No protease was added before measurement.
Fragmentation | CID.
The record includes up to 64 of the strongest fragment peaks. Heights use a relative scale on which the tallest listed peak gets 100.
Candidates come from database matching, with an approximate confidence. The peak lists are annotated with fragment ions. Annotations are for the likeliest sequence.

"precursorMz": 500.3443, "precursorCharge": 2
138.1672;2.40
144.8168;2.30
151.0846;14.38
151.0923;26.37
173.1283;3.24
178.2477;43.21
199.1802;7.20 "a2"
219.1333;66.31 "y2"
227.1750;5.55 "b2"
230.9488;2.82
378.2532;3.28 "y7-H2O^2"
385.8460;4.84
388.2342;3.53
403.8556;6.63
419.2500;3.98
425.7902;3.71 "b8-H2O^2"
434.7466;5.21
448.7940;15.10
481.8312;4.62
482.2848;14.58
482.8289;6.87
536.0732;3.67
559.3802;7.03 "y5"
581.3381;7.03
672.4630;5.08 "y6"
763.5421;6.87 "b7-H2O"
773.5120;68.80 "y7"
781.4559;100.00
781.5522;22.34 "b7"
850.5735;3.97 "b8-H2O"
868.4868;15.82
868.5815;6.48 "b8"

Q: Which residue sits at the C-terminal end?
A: L/I (leucine or isoleucine).

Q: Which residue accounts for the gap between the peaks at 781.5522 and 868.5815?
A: The spacing of 87.0293 matches serine (S), whose residue mass is 87.0320.

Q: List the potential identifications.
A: LLTLKLVSL - very strong